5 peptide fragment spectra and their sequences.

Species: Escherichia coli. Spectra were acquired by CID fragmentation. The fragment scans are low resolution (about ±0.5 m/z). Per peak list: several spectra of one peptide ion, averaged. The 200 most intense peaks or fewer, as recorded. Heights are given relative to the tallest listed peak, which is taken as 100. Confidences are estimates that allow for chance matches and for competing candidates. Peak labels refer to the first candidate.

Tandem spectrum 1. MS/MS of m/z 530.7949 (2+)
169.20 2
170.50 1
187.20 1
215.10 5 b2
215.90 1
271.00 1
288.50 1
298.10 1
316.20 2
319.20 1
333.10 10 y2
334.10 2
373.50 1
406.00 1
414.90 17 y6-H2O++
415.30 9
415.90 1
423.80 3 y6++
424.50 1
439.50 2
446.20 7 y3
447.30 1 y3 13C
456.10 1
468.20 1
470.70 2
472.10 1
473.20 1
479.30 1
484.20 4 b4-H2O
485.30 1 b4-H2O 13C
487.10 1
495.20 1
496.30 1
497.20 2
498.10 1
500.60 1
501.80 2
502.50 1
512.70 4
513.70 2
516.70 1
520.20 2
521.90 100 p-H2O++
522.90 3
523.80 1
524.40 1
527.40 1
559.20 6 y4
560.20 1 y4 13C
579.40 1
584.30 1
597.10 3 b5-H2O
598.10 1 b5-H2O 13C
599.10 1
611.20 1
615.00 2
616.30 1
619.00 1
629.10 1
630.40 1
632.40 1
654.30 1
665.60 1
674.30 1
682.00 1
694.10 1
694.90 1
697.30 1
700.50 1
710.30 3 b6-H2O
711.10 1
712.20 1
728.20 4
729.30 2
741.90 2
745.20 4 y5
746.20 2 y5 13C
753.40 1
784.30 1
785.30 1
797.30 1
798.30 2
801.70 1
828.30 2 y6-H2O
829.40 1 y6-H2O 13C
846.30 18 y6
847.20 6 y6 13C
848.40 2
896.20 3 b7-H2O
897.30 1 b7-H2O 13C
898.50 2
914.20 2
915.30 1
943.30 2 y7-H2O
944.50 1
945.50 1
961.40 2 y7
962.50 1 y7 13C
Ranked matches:
#1 VDTWLIWK 99%
Calculated mass: 1059.5753 Da | Protein: Glycerol kinase (glpK, P0A6F3)

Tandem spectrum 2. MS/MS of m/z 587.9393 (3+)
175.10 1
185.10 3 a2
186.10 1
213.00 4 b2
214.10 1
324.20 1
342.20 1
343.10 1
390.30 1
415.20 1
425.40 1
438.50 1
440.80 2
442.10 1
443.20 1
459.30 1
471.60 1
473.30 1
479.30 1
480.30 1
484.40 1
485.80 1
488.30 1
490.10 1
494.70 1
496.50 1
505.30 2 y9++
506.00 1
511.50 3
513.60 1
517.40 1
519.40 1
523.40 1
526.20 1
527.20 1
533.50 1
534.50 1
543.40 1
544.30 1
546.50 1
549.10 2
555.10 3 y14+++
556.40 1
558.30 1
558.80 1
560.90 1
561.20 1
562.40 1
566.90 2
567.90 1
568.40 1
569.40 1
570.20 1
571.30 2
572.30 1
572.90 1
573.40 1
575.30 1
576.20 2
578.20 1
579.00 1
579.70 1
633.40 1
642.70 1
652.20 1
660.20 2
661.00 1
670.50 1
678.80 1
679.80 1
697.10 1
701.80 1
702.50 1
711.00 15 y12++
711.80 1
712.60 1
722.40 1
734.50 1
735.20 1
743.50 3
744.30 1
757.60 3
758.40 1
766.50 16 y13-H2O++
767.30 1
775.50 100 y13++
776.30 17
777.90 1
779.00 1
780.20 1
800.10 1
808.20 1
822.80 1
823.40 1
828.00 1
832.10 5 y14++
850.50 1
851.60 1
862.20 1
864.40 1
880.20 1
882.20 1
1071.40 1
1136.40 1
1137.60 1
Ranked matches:
#1 VIETM(ox)YETGKDM(ox)NAK 90%
Calculated mass: 1760.7961 Da

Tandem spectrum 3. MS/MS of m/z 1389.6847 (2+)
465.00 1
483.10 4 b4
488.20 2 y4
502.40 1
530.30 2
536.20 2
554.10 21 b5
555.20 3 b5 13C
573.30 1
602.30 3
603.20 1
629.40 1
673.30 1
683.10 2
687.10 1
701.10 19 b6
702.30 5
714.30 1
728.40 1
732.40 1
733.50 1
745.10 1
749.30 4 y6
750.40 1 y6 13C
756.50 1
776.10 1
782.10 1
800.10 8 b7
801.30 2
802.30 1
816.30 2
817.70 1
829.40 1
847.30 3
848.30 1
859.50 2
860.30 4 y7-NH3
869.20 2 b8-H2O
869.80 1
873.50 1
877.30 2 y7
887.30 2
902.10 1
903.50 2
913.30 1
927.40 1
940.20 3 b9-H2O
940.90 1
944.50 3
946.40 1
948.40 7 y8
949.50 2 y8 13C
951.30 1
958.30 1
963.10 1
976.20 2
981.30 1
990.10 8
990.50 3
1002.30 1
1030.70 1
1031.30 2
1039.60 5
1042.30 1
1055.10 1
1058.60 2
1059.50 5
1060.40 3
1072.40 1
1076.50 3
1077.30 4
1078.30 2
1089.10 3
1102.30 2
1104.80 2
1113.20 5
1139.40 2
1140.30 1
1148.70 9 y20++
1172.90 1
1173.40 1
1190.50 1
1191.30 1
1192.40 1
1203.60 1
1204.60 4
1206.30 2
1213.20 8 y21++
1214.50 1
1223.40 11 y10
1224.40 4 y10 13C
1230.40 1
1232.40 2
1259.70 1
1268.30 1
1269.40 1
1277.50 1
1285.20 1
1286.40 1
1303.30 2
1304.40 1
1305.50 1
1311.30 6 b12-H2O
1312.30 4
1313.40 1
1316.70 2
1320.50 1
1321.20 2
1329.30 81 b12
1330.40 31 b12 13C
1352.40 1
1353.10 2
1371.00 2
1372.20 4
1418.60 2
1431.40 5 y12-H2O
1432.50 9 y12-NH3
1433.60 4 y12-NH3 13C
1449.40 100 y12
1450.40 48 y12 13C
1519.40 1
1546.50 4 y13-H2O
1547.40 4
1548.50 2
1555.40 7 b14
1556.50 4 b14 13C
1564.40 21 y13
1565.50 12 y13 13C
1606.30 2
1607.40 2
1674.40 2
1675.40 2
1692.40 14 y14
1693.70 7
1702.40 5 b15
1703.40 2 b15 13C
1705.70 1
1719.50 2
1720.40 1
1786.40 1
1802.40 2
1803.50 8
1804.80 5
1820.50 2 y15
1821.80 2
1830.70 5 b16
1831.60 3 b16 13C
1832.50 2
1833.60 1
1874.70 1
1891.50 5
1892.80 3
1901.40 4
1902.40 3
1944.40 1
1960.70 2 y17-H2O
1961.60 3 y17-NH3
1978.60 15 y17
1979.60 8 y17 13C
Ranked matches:
#1 Q(pyro)LEEAFVSAQKDPEFQAQFNDLLK 99%
Calculated mass: 2777.3548 Da | Protein: Tryptophan synthase beta chain (trpB, P0A879)

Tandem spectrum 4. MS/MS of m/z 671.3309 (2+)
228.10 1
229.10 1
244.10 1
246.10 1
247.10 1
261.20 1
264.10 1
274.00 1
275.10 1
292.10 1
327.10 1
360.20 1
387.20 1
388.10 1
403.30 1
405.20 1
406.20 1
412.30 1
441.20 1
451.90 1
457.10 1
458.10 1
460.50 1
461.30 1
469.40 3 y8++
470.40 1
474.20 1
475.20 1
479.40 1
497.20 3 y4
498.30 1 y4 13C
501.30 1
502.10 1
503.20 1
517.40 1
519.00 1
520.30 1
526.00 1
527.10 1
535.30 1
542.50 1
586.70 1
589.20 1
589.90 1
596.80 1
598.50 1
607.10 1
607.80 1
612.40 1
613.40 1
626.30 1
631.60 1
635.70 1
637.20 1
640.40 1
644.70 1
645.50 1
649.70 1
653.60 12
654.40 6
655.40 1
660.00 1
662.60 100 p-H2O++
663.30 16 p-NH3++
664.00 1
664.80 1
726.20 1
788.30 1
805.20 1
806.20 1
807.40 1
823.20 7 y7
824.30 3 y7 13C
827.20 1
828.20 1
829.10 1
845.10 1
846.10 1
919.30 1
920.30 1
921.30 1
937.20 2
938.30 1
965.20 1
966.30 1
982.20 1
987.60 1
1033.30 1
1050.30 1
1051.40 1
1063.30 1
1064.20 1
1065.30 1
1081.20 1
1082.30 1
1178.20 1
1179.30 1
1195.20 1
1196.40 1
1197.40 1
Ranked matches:
#1 QYLNPNDHVNK 90%
Calculated mass: 1340.6473 Da | Protein: Aspartate ammonia-lyase (aspA, P0AC38)

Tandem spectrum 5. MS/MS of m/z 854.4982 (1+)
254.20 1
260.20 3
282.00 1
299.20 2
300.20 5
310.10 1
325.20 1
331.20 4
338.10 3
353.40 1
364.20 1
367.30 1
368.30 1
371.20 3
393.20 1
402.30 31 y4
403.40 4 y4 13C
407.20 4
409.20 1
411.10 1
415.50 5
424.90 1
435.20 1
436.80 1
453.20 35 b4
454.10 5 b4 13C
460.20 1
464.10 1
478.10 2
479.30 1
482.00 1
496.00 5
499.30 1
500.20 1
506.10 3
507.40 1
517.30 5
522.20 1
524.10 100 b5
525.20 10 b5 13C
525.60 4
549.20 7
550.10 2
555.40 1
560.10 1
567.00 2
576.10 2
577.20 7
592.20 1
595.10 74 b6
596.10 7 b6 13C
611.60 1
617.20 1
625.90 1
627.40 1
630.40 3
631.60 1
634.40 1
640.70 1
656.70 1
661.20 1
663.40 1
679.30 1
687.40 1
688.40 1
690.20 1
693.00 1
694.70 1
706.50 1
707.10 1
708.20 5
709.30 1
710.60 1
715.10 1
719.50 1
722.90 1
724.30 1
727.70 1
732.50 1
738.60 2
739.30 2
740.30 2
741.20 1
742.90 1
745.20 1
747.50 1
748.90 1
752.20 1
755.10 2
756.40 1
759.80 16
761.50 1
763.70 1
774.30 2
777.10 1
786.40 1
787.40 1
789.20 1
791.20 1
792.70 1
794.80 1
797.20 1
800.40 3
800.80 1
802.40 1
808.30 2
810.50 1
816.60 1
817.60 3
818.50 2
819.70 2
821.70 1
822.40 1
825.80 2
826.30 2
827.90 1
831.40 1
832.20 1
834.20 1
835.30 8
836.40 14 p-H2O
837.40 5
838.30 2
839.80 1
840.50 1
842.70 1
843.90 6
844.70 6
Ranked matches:
#1 Q(pyro)LLDAALK 99%
Calculated mass: 853.4909 Da | Protein: Anaerobic glycerol-3-phosphate dehydrogenase subunit C (glpC, P0A996)